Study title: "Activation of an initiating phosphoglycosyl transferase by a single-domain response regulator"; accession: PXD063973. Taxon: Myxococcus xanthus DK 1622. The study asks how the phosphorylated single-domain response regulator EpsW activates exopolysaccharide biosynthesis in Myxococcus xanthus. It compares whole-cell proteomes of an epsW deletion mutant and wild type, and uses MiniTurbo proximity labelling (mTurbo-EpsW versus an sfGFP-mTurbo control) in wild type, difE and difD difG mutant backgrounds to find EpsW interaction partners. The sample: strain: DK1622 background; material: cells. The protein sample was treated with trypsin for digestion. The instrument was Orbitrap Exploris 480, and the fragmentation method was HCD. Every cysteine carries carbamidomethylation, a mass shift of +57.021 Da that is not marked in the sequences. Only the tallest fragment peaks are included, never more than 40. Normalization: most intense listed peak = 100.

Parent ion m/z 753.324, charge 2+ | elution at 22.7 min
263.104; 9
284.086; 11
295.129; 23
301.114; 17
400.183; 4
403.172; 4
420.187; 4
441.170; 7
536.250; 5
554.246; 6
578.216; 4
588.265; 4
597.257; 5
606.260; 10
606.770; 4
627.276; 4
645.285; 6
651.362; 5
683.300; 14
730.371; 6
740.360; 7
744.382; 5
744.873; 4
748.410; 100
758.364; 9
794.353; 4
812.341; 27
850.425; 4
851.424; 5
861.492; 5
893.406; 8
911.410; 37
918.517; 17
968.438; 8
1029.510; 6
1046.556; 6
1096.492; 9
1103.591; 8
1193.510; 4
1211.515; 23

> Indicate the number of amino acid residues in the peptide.
13 residues.

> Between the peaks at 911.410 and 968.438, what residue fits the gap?
The step is 57.028; glycine (G) has residue mass 57.021 and matches it.

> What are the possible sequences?
1. SDHTLEEVGQDFE - 99%

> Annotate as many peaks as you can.
- internal-DF, 263.104
- y2, 295.129
- internal-GQD, 301.114
- internal-VGQD, 400.183
- b4, 441.170
- b5-H2O, 536.250
- y5-NH3, 578.216
- b11-H2O^2, 597.257
- b11^2, 606.260
- b6, 683.300
- b7, 812.341
- b8-H2O, 893.406
- b8, 911.410
- b9, 968.438
- b10, 1096.492
- b11-H2O, 1193.510
- b11, 1211.515

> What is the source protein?
RNA polymerase sigma factor RpoD (rpoD, P17531), residues 664 to 676 (other genes whose proteins hold it: 1).